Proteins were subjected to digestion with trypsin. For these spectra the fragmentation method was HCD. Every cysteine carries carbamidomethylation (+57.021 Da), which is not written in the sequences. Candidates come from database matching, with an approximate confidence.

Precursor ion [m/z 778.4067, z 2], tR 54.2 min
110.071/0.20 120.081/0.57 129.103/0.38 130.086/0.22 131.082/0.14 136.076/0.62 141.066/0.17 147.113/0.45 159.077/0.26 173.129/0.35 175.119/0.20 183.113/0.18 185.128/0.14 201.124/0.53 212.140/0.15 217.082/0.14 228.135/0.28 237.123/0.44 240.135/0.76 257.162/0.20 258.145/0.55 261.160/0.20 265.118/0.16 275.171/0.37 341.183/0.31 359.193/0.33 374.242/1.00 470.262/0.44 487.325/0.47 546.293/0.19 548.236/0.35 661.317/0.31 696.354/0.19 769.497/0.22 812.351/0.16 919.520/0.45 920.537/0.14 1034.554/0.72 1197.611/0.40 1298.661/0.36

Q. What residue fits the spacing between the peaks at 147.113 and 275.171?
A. The spacing comes out at 128.058. That corresponds to glutamine (Q), residue mass 128.059.

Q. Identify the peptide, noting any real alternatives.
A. GTVTYDGDFLIVQK (prob. 99%)

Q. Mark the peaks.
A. 120.081 Imm-F; 129.103 y1-H2O; 130.086 y1-NH3; 131.082 a2; 136.076 Imm-Y; 141.066 b2-H2O; 147.113 y1; 159.077 b2; 173.129 int TV-CO; 183.113 int TV-H2O; 201.124 int TV; 228.135 int VQ; 237.123 int TY-CO; 240.135 b3-H2O; 257.162 y2-H2O; 258.145 b3; 261.160 int FL; 265.118 int TY; 275.171 y2; 341.183 b4-H2O; 359.193 b4; 374.242 y3; 487.325 y4; 919.520 y8; 1034.554 y9; 1197.611 y10; 1298.661 y11

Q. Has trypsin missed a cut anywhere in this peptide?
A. The peptide contains none.

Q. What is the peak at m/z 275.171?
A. m/z 275.171 is labelled y2, which refers to the last 2 residues (QK), charge 1+.

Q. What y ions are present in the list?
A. y1, y2, y3, y4, y8, y9, y10 and y11.

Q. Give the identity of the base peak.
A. That peak, m/z 374.242, is y3: the last 3 residues (VQK), charge 1+.